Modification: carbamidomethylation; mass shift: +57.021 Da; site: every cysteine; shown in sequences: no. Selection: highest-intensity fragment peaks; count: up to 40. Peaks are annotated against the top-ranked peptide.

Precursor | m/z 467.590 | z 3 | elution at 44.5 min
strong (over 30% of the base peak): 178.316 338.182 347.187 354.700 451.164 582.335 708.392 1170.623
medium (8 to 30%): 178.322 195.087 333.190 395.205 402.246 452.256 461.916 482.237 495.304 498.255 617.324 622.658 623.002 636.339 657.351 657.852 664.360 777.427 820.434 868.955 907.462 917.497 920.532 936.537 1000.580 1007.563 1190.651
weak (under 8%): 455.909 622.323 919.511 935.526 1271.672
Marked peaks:
  498.255 y(4)
  708.392 y(6) +PL
  354.700 y(6)++
  395.205 z(3) +YTK
  482.237 z(4) +S
  820.434 z(7) +QPL
  907.462 z(8) +S
  1190.651 z(11) +LLG
  664.360 z(12)++ +H
  195.087 b(2) +GH
  347.187 b(7)++
  452.256 b(9)++ +PL
  495.304 c(5)
  582.335 c(6) +S
  920.532 c(9) +QPL
  1007.563 c(10) +S
  1170.623 c(11) +Y
  1271.672 c(12) +T
  636.339 c(12)++
  338.182 b(7)-H2O++
  461.916 precursor-NH3+++
Leading candidate: GHLLGSQPLSYTK [99%]
Mods: none | Intensity explained: 68% | Observed mass: 1399.748 Da | Stretches of unproven order: L3-G5, P8-L9

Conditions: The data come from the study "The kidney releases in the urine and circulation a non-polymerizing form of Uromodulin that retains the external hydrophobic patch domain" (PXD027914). Conditions of this sample: organism: Homo sapiens; method: Orbitrap Fusion Lumos, trypsin digest, EThcD. Digestion: trypsin. Acquired with EThcD fragmentation.